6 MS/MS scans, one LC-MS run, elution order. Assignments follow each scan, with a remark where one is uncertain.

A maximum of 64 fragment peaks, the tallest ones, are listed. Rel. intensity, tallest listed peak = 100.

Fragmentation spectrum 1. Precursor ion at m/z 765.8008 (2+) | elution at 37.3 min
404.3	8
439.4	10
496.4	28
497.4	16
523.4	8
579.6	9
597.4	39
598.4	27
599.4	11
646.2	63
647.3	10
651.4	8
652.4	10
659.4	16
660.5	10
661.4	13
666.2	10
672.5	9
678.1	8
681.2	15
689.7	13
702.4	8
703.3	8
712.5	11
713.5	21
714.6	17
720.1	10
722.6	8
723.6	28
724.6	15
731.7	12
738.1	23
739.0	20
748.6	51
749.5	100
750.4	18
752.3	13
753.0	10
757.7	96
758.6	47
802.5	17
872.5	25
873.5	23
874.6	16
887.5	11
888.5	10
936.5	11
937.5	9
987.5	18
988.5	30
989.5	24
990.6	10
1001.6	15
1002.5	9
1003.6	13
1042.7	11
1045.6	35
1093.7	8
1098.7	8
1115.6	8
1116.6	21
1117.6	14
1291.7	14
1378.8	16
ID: not identified

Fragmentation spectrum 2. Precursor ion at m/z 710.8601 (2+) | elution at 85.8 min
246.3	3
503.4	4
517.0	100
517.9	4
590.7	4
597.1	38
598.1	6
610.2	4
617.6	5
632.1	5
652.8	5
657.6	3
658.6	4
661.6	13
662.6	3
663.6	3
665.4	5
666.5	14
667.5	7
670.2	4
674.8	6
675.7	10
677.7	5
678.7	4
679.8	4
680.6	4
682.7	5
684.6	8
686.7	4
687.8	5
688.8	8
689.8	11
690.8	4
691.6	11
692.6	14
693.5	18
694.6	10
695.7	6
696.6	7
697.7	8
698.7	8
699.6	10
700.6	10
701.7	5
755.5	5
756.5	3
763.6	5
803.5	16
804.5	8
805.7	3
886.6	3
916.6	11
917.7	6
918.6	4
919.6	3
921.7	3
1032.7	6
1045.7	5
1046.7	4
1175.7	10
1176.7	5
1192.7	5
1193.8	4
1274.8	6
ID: VQ(+0.98)FELHYQEVK
Probability correct: 98%
Theoretical neutral mass: 1419.7034 Da
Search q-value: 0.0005
Labelled peaks:
  246.3 y2
  503.4 y4
  666.5 y5
  803.5 y6
  916.6 y7
  1045.7 y8
  1192.7 y9
  597.1 y9²⁺
  661.6 y10²⁺
  755.5 b6
  1175.7 b9
  1274.8 b10
  667.5 y5 13C
  804.5 y6 13C
  917.7 y7 13C
  1176.7 b9 13C
  1193.8 y9 13C

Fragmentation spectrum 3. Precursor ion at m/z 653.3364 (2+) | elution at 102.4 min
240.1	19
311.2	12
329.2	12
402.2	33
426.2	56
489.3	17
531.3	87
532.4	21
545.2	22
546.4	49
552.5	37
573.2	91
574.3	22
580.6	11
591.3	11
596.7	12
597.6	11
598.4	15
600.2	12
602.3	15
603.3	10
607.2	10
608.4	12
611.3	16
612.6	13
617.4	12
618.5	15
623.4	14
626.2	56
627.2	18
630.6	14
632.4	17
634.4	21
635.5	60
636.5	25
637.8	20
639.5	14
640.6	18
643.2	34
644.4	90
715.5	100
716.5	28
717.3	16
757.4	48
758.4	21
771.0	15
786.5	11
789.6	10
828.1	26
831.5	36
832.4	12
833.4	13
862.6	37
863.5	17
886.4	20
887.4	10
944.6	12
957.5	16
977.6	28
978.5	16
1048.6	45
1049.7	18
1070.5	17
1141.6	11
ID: EQADFAIEALAK
Probability correct: 90%
Theoretical neutral mass: 1304.6612 Da
Labelled peaks:
  402.2 y4
  531.3 y5
  715.5 y7
  862.6 y8
  977.6 y9
  489.3 y9²⁺
  1048.6 y10
  329.2 b3
  591.3 b5
  240.1 b2-H2O
  311.2 b3-H2O
  426.2 b4-H2O
  573.2 b5-H2O
  757.4 b7-H2O
  886.4 b8-H2O
  957.5 b9-H2O
  1070.5 b10-H2O
  1141.6 b11-H2O
  634.4 a6
  532.4 y5 13C
  716.5 y7 13C
  863.5 y8 13C
  978.5 y9 13C
  1049.7 y10 13C

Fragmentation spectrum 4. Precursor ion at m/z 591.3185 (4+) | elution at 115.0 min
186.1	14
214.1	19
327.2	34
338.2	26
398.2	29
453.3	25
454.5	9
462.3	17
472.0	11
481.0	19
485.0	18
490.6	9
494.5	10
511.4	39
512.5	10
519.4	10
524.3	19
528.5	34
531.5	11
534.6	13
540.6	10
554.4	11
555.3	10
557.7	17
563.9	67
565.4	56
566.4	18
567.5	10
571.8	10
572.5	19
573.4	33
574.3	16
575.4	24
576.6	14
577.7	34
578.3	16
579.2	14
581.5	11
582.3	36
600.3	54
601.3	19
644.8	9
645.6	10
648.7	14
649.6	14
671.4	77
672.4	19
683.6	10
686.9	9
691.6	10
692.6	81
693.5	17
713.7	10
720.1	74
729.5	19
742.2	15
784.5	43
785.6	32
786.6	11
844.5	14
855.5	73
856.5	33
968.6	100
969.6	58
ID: GFTTKGVTSVSQIFHSPDLAIR via the M+1 peak
Probability correct: 50%
Labelled peaks:
  528.5 y9²⁺
  648.7 y11²⁺
  692.6 y12²⁺
  742.2 y13²⁺
  720.1 y20³⁺
  524.3 b11-H2O²⁺ or y14³⁺

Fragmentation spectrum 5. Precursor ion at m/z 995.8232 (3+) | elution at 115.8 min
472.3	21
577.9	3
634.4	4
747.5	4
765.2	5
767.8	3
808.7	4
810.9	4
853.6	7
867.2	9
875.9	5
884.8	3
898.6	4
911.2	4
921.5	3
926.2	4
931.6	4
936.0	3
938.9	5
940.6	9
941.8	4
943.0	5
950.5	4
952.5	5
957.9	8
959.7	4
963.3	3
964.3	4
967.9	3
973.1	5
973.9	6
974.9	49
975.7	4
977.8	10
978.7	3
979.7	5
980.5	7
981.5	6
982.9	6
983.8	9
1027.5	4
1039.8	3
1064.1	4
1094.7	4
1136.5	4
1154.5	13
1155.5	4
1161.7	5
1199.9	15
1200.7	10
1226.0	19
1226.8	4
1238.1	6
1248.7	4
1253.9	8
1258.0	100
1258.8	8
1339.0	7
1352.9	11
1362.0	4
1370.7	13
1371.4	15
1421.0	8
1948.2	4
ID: DTLM(+15.99)ISRTPEVTC(+71.04)VVVDVSHEDPEVK
Probability correct: 30%
Labelled peaks:
  472.3 y4
  853.6 y7
  940.6 y8
  1039.8 y9
  1154.5 y10
  1253.9 y11
  1352.9 y12
  977.8 y17²⁺
  957.9 y25³⁺
  867.2 b15²⁺
  1258.0 b22²⁺
  1370.7 b24²⁺
  808.7 b14-H2O²⁺
  1362.0 b24-H2O²⁺
  941.8 y8 13C
  1155.5 y10 13C

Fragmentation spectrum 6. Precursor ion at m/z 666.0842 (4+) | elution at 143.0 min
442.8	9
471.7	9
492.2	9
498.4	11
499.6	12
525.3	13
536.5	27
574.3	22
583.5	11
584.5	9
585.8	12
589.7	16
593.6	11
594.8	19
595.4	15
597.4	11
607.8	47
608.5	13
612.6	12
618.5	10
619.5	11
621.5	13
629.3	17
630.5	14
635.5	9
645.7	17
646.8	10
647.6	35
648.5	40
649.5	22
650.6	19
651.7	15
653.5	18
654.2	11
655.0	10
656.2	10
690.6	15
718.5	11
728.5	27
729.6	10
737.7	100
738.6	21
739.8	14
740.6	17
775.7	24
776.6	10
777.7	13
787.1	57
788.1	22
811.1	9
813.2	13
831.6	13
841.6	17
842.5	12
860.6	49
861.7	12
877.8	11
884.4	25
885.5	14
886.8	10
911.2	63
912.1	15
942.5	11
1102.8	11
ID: KIEDELITFVC(+71.04)ETASATC(+57.02)PVVHK
Probability correct: 35%
Labelled peaks:
  737.7 y13²⁺
  787.1 y14²⁺
  860.6 y15²⁺
  911.2 y16²⁺
  607.8 y16³⁺
  728.5 b6
  841.6 b7
  942.5 b8
  729.6 b6 13C
  842.5 b7 13C

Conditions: Sample: Homo sapiens. Recorded for this sample: material: carotid atherosclerotic plaque tissue; clinical group: carotid atherosclerosis; method: SDS-PAGE in-gel tryptic digest, label-free LC-MS/MS; fraction: gel band 1. Enzymatic digestion was performed using trypsin. The fragmentation method was CID. Expect fragment mass errors of up to 0.5 m/z.